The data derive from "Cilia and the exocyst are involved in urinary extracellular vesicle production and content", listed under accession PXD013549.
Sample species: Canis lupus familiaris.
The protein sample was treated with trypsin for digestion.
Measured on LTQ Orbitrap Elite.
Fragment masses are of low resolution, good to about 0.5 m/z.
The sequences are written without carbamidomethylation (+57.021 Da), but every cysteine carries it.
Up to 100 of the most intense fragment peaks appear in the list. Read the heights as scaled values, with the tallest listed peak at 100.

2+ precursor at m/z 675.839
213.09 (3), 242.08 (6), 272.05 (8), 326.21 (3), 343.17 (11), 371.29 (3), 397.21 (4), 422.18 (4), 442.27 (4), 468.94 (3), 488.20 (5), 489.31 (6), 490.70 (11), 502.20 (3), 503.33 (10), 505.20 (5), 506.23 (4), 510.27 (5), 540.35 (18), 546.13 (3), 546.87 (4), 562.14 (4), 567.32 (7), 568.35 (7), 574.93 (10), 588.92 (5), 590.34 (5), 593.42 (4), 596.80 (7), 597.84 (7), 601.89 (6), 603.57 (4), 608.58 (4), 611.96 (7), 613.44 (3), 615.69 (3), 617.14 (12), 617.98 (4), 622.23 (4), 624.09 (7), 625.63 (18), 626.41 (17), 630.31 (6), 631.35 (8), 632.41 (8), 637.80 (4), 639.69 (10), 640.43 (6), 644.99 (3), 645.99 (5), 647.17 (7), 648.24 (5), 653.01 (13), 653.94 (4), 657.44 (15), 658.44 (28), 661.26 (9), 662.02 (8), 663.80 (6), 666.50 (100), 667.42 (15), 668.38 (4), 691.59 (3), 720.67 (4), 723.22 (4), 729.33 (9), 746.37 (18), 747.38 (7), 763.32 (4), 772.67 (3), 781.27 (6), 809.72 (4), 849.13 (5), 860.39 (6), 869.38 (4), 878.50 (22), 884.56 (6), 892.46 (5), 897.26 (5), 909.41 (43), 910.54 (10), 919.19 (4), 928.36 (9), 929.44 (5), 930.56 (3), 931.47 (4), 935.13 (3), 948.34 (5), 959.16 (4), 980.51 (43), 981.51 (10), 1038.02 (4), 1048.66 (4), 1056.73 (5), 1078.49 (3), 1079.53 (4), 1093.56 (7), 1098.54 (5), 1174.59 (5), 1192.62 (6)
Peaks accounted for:
666.50  precursor-18(2+)
909.41  y7
980.51  y8
540.35  y9(2+)
746.37  y6
343.17  a4
490.70  y8(2+)
910.54  y7 M+1
981.51  y8 M+1
503.33  y4
729.33  y6-17
632.41  y5
747.38  y6 M+1
892.46  y7-17
442.27  b5
1079.53  y9
371.29  b4
Top hit: VGDVAYNEAKER (confident)
Modified residues: none; Elemental formula: C57H91N17O21; Matched intensity: 38%; Bonds covered: 6 of 11; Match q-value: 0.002; Organism: Canis lupus; Precursor neutral mass: 1349.663 Da